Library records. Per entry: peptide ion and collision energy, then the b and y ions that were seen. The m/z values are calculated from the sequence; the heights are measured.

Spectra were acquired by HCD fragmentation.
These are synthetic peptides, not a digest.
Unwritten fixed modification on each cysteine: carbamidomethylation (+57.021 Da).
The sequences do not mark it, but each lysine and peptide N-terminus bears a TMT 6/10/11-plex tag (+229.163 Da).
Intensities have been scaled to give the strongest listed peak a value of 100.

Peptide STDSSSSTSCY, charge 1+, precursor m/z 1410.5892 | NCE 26
533.28(100)[b_3]  620.31(29)[b_4]  707.34(34)[b_5]  794.37(53)[b_6]  881.40(48)[b_7]
982.45(65)[b_8]  1069.48(77)[b_9]  1229.52(70)[b_10]

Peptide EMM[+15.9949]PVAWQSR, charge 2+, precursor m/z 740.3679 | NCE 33
175.12(62)[y_1]  262.15(12)[y_2]  359.21(100)[b_1]  490.25(62)[b_2]  637.29(25)[b_3]
647.33(12)[y_5]  843.45(62)[y_7]

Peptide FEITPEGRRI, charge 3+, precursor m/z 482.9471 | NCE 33
132.10(2)[y_1]  251.17(100)[y_4 2+]  288.20(4)[y_2]  315.69(2)[y_5 2+]  364.21(17)[y_6 2+]
377.24(10)[b_1]  414.74(15)[y_7 2+]  471.28(34)[y_8 2+]  501.33(6)[y_4]  506.28(85)[b_2]
535.80(10)[y_9 2+]  580.32(6)[b_8 2+]  619.37(69)[b_3]  720.41(34)[b_4]  727.42(14)[y_6]
946.51(17)[b_6]

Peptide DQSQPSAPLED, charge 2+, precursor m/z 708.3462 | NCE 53
134.04(26)[y_1]  263.09(5)[y_2]  345.20(100)[b_1]  376.17(3)[y_3]  473.26(73)[b_2]
560.29(61)[b_3]  688.35(48)[b_4]  785.40(5)[b_5]  872.43(5)[b_6]

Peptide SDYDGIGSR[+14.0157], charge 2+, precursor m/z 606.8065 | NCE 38
189.13(35)[y_1]  276.17(2)[y_2]  317.20(9)[b_1]  333.19(5)[y_3]  432.23(47)[b_2]
446.27(2)[y_4]  503.29(100)[y_5]  595.29(9)[b_3]  618.32(5)[y_6]  710.32(56)[b_4]
767.34(38)[b_5]  781.38(30)[y_7]  880.42(14)[b_6]  896.41(7)[y_8]  937.45(13)[b_7]
1024.48(7)[b_8]

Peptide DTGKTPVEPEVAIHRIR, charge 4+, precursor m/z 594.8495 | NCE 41
175.12(100)[y_1]  288.20(17)[y_2]  345.20(17)[b_1]  430.77(17)[b_4 2+]  432.78(25)[y_7 2+]
481.29(33)[b_5 2+]  545.83(33)[y_9 2+]  579.35(33)[b_7 2+]  581.36(8)[y_4]  643.87(58)[b_8 2+]
644.38(33)[y_15 3+]  756.92(25)[b_10 2+]  765.48(8)[y_6]

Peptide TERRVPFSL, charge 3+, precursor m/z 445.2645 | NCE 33
132.10(100)[y_1]  219.13(93)[y_2]  308.68(13)[b_3 2+]  331.22(7)[b_1]  386.73(63)[b_4 2+]
436.27(17)[b_5 2+]  437.77(90)[y_7 2+]  460.26(47)[b_2]  463.26(23)[y_4]  484.80(10)[b_6 2+]
502.29(3)[y_8 2+]  558.33(20)[b_7 2+]  562.32(10)[y_5]  601.85(10)[b_8 2+]  718.42(3)[y_6]

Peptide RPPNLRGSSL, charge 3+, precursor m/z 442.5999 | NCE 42
132.10(100)[y_1]  193.64(24)[b_1 2+]  219.13(47)[y_2]  316.69(29)[y_6 2+]  347.71(53)[b_4 2+]
386.27(28)[b_1]  404.26(28)[b_5 2+]  422.24(17)[y_8 2+]  470.76(31)[y_9 2+]  519.29(55)[y_5]
632.37(21)[y_6]  746.42(33)[y_7]  807.50(12)[b_5]  843.47(34)[y_8]  940.52(57)[y_9]

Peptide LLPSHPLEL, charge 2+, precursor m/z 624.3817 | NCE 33
261.14(12)[y_2]  343.25(16)[b_1]  374.23(7)[y_3]  389.24(100)[b_5 2+]  437.77(23)[b_6 2+]
456.34(43)[b_2]  471.28(66)[y_4]  494.31(48)[b_7 2+]  553.39(2)[b_3]  558.83(60)[b_8 2+]
608.34(1)[y_5]  640.42(28)[b_4]  777.48(54)[b_5]  792.43(2)[y_7]

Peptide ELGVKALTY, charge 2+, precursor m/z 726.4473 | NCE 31
283.13(2)[y_2]  359.21(36)[b_1]  472.30(18)[b_2]  493.33(23)[b_5 2+]  528.84(48)[b_6 2+]
585.39(100)[b_7 2+]  628.39(17)[b_4]  635.91(73)[b_8 2+]  824.51(18)[y_5]  923.58(5)[y_6]
980.60(27)[y_7]  985.64(5)[b_5]  1056.68(3)[b_6]  1093.68(28)[y_8]

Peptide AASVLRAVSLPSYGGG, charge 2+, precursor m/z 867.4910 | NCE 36
133.06(9)[y_2]  190.08(20)[y_3]  301.21(60)[b_1]  353.15(44)[y_4]  372.24(31)[b_2]
440.18(11)[y_5]  459.28(26)[b_3]  499.32(14)[b_8 2+]  537.23(100)[y_6]  542.84(52)[b_9 2+]
558.34(34)[b_4]  599.38(47)[b_10 2+]  647.91(22)[b_11 2+]  650.31(8)[y_7]  671.43(19)[b_5]
691.42(57)[b_12 2+]  737.35(1)[y_8]  772.95(25)[b_13 2+]  801.46(30)[b_14 2+]  827.53(6)[b_6]
829.97(11)[b_15 2+]  898.57(3)[b_7]  997.64(8)[b_8]  1063.55(5)[y_11]  1084.67(15)[b_9]
1176.64(6)[y_12]  1197.75(28)[b_10]  1275.71(5)[y_13]  1362.74(13)[y_14]  1381.84(7)[b_12]
1433.77(18)[y_15]

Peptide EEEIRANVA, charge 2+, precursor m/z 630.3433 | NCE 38
189.12(10)[y_2]  303.17(2)[y_3]  359.21(23)[b_1]  374.20(1)[y_4]  443.75(41)[b_5 2+]
479.26(4)[b_6 2+]  488.26(30)[b_2]  530.30(7)[y_5]  536.29(47)[b_7 2+]  585.82(21)[b_8 2+]
617.30(100)[b_3]  643.39(72)[y_6]  730.38(30)[b_4]  772.43(18)[y_7]  886.48(1)[b_5]
901.47(25)[y_8]  1071.56(2)[b_7]

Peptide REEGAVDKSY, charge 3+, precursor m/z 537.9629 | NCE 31
182.08(14)[y_1]  193.64(4)[b_1 2+]  258.16(7)[b_2 2+]  269.11(12)[y_2]  322.68(29)[b_3 2+]
351.19(5)[b_4 2+]  386.27(4)[b_1]  386.71(16)[b_5 2+]  436.25(10)[b_6 2+]  493.76(100)[b_7 2+]
626.37(74)[y_3]  644.36(4)[b_3]  672.39(8)[b_8 2+]  741.40(60)[y_4]  772.42(12)[b_5]
840.47(16)[y_5]  871.48(4)[b_6]  911.50(5)[y_6]  968.53(19)[y_7]  986.51(13)[b_7]
1097.57(4)[y_8]

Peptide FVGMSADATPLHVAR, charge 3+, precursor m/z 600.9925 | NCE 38
175.12(14)[y_1]  241.65(21)[y_4 2+]  246.16(10)[y_2]  298.19(5)[y_5 2+]  345.22(17)[y_3]
346.71(27)[y_6 2+]  377.24(19)[b_1]  397.24(4)[y_7 2+]  476.31(21)[b_2]  482.28(37)[y_4]
533.33(51)[b_3]  595.37(17)[y_5]  664.37(49)[b_4]  692.42(100)[y_6]  751.40(26)[b_5]
793.47(13)[y_7]  822.44(7)[b_6]  864.51(10)[y_8]  937.47(39)[b_7]  979.53(8)[y_9]
1008.50(10)[b_8]  1050.57(2)[y_10]  1109.55(4)[b_9]  1137.60(2)[y_11]